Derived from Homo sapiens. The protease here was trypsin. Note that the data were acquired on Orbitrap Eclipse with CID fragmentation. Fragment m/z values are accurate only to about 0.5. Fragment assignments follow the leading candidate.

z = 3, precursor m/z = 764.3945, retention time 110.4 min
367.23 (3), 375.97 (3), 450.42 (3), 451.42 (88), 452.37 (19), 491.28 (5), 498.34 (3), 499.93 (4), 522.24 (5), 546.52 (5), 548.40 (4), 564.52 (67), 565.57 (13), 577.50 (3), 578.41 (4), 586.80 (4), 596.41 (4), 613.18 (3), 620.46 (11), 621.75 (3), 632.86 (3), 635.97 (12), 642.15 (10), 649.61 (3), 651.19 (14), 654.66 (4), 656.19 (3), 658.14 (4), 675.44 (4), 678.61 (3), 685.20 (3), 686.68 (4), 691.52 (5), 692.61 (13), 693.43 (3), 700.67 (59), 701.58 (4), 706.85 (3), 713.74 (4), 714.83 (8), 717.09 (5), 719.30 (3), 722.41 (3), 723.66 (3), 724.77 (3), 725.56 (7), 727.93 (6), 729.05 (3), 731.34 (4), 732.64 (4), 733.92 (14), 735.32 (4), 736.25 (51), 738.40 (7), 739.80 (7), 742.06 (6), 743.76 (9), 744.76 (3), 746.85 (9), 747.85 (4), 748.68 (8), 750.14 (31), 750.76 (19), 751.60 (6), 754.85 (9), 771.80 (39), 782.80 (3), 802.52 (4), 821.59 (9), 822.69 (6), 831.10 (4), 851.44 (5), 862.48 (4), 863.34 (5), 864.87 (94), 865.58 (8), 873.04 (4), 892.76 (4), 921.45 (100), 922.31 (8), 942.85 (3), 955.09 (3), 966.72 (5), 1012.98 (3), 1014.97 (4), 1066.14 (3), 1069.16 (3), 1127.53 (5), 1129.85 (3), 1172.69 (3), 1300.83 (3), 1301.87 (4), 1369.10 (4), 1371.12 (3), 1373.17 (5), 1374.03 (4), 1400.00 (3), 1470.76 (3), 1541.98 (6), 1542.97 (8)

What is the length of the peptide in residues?
A total of 16 residues.

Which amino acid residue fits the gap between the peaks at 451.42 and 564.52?
Observed difference: 113.10. Matching residue: leucine or isoleucine (L/I). Residue mass: 113.08.

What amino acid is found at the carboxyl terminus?
Residue: lysine (K).

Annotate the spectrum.
- 451.42: y(1)
- 452.37: y(1) M+1
- 546.52: y(2)-H2O
- 564.52: y(2)
- 565.57: y(2) M+1
- 586.80: b(9)++
- 642.15: b(10)-H2O++
- 651.19: b(10)++
- 675.44: y(9)++
- 700.67: b(11)++
- 736.25: b(12)++
- 750.76: y(3)
- 751.60: y(3) M+1
- 771.80: b(13)++
- 821.59: y(4)
- 822.69: y(4) M+1
- 864.87: b(14)++
- 892.76: y(5)
- 1172.69: b(9)
- 1470.76: b(12)

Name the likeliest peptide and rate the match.
[+42.0106]-MEPQEERETQVAAWLK[+304.2071]
ID confidence: probable, 90%

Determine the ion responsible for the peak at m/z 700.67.
m/z 700.67 is due to b(11)++, that is, the first 11 residues (MEPQEERETQV), charge 2+.

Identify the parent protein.
HAUS augmin-like complex subunit 1 (HAUS1, Q96CS2), residues 1 to 16.

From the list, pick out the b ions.
b9, b10, b11, b12, b13 and b14.

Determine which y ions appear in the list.
y1, y2, y3, y4, y5 and y9.